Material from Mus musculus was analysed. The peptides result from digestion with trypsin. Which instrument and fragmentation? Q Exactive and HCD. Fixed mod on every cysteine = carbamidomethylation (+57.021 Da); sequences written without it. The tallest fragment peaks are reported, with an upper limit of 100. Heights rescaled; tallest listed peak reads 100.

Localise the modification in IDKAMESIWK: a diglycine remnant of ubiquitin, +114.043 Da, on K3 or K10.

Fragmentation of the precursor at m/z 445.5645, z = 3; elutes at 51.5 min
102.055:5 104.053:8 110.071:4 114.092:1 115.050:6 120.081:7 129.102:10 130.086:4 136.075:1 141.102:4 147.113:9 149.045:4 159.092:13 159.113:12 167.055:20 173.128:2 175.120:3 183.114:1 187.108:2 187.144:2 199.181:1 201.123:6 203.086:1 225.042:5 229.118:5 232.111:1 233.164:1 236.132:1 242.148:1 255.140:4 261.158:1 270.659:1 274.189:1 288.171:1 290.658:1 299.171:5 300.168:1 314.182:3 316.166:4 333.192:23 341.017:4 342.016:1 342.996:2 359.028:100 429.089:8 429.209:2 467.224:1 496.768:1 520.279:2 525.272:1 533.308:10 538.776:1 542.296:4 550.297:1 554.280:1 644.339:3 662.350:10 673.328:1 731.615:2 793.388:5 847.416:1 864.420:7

The assignment to K3 agrees with y2 at 333.192, y4 at 533.308 and y5 at 662.350, while the assignment to K10 does not. Result: site K3, IDK[+114.0429]AMESIWK.

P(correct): 99%
Peak identities: 102.055 imm. E, 104.053 imm. M, 129.102 y1-H2O, 130.086 y1-NH3, 147.113 y1, 159.092 imm. W, 201.123 a2, 229.118 b2, 236.132 b3²⁺, 316.166 y2-NH3, 333.192 y2, 429.209 internal-DK[+114.0429]A, 525.272 b4-NH3, 533.308 y4, 542.296 b4, 644.339 y5-H2O, 662.350 y5, 673.328 b5, 793.388 y6, 864.420 y7